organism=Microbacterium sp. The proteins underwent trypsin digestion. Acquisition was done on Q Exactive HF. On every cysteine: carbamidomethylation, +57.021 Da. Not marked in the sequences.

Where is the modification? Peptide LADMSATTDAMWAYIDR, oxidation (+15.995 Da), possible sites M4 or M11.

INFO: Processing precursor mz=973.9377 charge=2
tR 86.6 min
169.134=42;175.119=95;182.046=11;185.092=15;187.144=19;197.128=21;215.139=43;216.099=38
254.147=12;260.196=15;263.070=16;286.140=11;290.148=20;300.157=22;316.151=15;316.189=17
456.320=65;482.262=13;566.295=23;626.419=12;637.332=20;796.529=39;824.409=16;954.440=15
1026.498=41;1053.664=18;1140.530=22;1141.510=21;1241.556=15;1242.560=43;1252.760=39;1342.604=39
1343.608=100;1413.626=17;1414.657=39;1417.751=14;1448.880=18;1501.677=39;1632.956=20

Assigned site M4: LADM[Oxidation]SATTDAMWAYIDR. The modification must be on M4, not on M11, to fit y9 at 1140.530, y11 at 1342.604 and y12 at 1413.626.

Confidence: 99%
Interpreted peaks:
| m/z | ion |
|---|---|
| 175.119 | y1 |
| 1342.604 | y11 |
| 566.295 | y4 |
| 1140.530 | y9 |
| 300.157 | b3 |
| 637.332 | y5 |
| 290.148 | y2 |
| 1413.626 | y12 |
| 954.440 | y7 |
| 1241.556 | y10 |
Another precursor seems to contribute: TLTPSPVAQSAVGLGLPVIK, charge 2, m/z 974.58; its peaks: b2 215.139, y2 260.196, b3 316.189, y4 456.320, y8 796.529, y11 1053.664, y13 1252.760, y15 1448.880